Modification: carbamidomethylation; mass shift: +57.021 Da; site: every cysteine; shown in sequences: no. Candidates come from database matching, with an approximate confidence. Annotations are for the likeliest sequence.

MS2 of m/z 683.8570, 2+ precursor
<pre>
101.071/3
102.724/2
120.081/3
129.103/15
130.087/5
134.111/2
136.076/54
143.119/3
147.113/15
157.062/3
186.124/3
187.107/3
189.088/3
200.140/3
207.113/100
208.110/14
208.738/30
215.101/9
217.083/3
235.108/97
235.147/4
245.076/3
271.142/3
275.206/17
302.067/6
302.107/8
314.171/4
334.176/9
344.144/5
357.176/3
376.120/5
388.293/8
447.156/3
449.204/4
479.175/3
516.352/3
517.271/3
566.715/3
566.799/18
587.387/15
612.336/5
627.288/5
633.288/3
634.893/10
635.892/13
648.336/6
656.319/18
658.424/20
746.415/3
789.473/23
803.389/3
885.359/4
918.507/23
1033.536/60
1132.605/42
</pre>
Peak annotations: 147.113 -> y1 | 275.206 -> y2 | 388.293 -> y3 | 516.352 -> y4 | 587.387 -> y5 | 658.424 -> y6 | 789.473 -> y7 | 918.507 -> y8 | 1033.536 -> y9 | 517.271 -> y9++ | 1132.605 -> y10 | 566.799 -> y10++ | 648.336 -> y11++ | 235.108 -> b2 | 334.176 -> b3 | 449.204 -> b4 | 129.103 -> y1-H2O | 130.087 -> y1-NH3 | 207.113 -> a2 | 187.107 -> VD-CO internal | 215.101 -> VD internal | 217.083 -> DE-CO internal | 245.076 -> DE internal | 271.142 -> AAQ internal | 344.144 -> VDE internal | 376.120 -> DEM internal | 447.156 -> DEMA internal | 101.071 -> imm(Q) | 136.076 -> imm(Y)
Assignment: AYVDEMAAQIKK
Posterior probability: 0.99
Modified residues: none
Molecular formula: C60H99N15O19S
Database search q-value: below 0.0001
Taxon: Liquorilactobacillus hordei

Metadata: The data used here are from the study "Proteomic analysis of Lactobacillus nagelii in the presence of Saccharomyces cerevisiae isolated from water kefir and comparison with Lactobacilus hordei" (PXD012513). Proteolytic enzyme: trypsin. Acquisition: HCD on Q Exactive HF.